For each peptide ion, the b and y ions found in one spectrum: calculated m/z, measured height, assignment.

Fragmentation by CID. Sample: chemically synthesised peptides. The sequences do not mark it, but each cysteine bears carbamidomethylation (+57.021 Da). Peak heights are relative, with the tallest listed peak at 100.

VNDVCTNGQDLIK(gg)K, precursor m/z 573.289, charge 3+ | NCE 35
214.1186	15	b2
308.2130	2	y4 2+
329.1456	20	b3
365.7265	4	y5 2+
389.2507	19	y2
428.2140	12	b4
429.7558	6	y6 2+
458.2665	10	y7 2+
502.3347	36	y3
515.2880	20	y8 2+
565.8118	16	y9 2+
588.2446	6	b5
615.4188	10	y4
645.8271	91	y10 2+
689.2923	3	b6
695.3614	48	y11 2+
730.4457	28	y5
752.8748	100	y12 2+
786.3777	9	b13 2+
803.3352	6	b7
809.8963	46	y13 2+
858.5043	3	y6
860.3567	2	b8
915.5258	4	y7
988.4153	2	b9
1029.5687	2	y8
1103.4423	4	b10
1130.6165	1	y9
1216.5262	1	b11

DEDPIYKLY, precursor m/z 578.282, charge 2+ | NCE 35
182.0812	24	y1
245.0768	32	b2
295.1652	18	y2
360.1038	56	b3
398.7338	20	y6 2+
423.2602	29	y3
431.2031	3	b7 2+
456.2473	20	y7 2+
457.1565	12	b4
487.7451	31	b8 2+
520.7686	3	y8 2+
570.2406	18	b5
586.3235	16	y4
699.4076	5	y5
733.3039	35	b6
796.4603	100	y6
861.3989	23	b7
911.4873	45	y7
974.4829	93	b8

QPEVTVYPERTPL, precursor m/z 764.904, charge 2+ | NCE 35
229.1547	6	y2
330.2024	3	y3
356.7030	7	y6 2+
438.2347	3	y7 2+
486.3035	5	y4
538.2928	8	y9 2+
555.2773	2	b5
600.3064	2	b10 2+
615.3461	5	y5
650.8303	3	b11 2+
652.3483	14	y11 2+
654.3457	3	b6
700.8746	6	y12 2+
712.3988	100	y6
817.4091	4	b7
875.4622	92	y7
974.5306	13	y8
1075.5782	22	y9
1174.6466	6	y10
1199.6055	2	b10
1303.6892	18	y11

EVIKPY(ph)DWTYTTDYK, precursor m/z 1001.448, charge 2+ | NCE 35
310.1761	12	y2
342.2024	3	b3
425.2031	2	y3
470.2973	3	b4
526.2507	8	y4
567.3501	1	b5
627.2985	18	y5
688.3021	4	b10 2+
738.8260	4	b11 2+
766.8027	13	y11 2+
789.3498	2	b12 2+
790.3618	12	y6
810.3798	1	b6
830.8502	100	y12 2+
846.8633	2	b13 2+
887.3922	15	y13 2+
891.4094	8	y7
925.4067	8	b7
928.3950	3	b14 2+
936.9264	16	y14 2+
1077.4888	23	y8
1111.4860	2	b8
1192.5157	1	y9
1212.5337	8	b9
1375.5970	5	b10
1435.5454	3	y10
1476.6447	1	b11
1532.5981	76	y11
1692.7192	8	b13
1855.7826	1	b14

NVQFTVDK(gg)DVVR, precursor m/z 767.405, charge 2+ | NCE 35
274.1874	12	y2
342.1772	38	b3
373.2558	14	y3
423.2274	3	y6 2+
472.7616	3	y7 2+
488.2827	26	y4
489.2456	25	b4
523.2855	2	y8 2+
523.7669	3	b8 2+
590.2933	14	b5
596.8196	6	y9 2+
630.8146	2	b10 2+
660.8489	81	y10 2+
680.3488	1	b11 2+
689.3617	12	b6
710.3832	59	y11 2+
730.4206	53	y5
804.3887	11	b7
845.4476	100	y6
944.5160	47	y7
1045.5636	83	y8
1046.5265	40	b8
1161.5535	11	b9
1192.6321	79	y9
1260.6219	9	b10
1320.6907	23	y10
1359.6903	19	b11

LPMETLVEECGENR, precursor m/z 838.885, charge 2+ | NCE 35
289.1619	5	y2
342.1846	1	b3
471.2272	9	b4
475.2259	12	y4
572.2748	14	b5
603.7746	2	y10 2+
635.2566	28	y5
668.2959	3	y11 2+
685.3589	23	b6
733.8162	4	y12 2+
764.2992	44	y6
782.3425	35	y13 2+
784.4274	26	b7
893.3418	100	y7
913.4699	14	b8
992.4102	81	y8
1042.5126	11	b9
1105.4943	33	y9
1202.5432	5	b10
1206.5419	36	y10
1259.5647	2	b11
1335.5845	15	y11
1388.6072	7	b12
1466.6250	15	y12
1502.6501	3	b13

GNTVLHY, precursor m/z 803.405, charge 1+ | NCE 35
273.1194	3	b3
319.1401	48	y2
372.1878	2	b4
432.2242	23	y3
485.2718	4	b5
531.2925	5	y4
622.3307	100	b6
632.3402	6	y5

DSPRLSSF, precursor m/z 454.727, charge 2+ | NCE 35
166.0863	26	y1
203.0663	20	b2
253.1183	29	y2
305.1714	1	y5 2+
340.1503	6	y3
353.6978	100	y6 2+
372.1878	5	b7 2+
397.2138	4	y7 2+
569.3042	9	b5
609.3355	3	y5
656.3362	27	b6
706.3882	58	y6
743.3682	25	b7